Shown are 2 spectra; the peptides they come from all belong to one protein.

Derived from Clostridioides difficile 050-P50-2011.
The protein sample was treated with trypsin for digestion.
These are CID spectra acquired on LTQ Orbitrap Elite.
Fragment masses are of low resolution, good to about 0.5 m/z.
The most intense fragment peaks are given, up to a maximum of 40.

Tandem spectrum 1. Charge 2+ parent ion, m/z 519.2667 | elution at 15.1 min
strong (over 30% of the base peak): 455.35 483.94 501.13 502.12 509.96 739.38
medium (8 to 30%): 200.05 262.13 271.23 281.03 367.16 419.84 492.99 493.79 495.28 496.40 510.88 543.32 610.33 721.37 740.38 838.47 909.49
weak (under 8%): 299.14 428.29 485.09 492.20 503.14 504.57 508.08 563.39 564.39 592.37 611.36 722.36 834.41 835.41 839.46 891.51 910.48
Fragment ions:
- 367.16: y3+ +YGK
- 495.28: y4+ +K
- 610.33: y5+ +D
- 739.38: y6+ +E
- 838.47: y7+ +V
- 419.84: y7++
- 909.49: y8+ +A
- 455.35: y8++
- 483.94: y9++ +G
- 200.05: b3+ +AGA
- 299.14: b4+ +V
- 428.29: b5+ +E
- 543.32: b6+ +D
- 834.41: b8+ +KY
- 592.37: y5-H2O+
- 721.37: y6-H2O+
- 281.03: b4-H2O+
- 271.23: a4+
- 509.96: prec-H2O++
- 496.40: y4+ M+1
- 611.36: y5+ M+1
- 740.38: y6+ M+1
- 835.41: b8+ M+1
- 839.46: y7+ M+1
- 910.48: y8+ M+1
Sequences that fit:
#1 AGAVEDKYGK - confident, 99%

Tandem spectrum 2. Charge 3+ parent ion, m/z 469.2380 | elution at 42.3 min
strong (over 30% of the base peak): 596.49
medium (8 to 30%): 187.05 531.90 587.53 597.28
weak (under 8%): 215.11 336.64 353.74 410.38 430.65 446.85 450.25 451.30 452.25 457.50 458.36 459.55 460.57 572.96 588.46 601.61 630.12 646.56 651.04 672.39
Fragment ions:
- 353.74: y6++
- 410.38: y7++ +L
- 531.90: y9++ +NE
- 596.49: y10++ +E
- 215.11: b2+ +DV
- 187.05: a2+
- 587.53: b5+ or y10-H2O++
Sequences that fit:
#1 DVENELKNM[Oxidation]GLK - confident, 99%

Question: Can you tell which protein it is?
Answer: Precursor of the S-layer proteins (slpA, Q183M8).

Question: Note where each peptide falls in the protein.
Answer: AGAVEDKYGK (194-203), DVENELKNMGLK (493-504).

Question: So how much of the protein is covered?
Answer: Sequence coverage: 22/719 residues, 3%.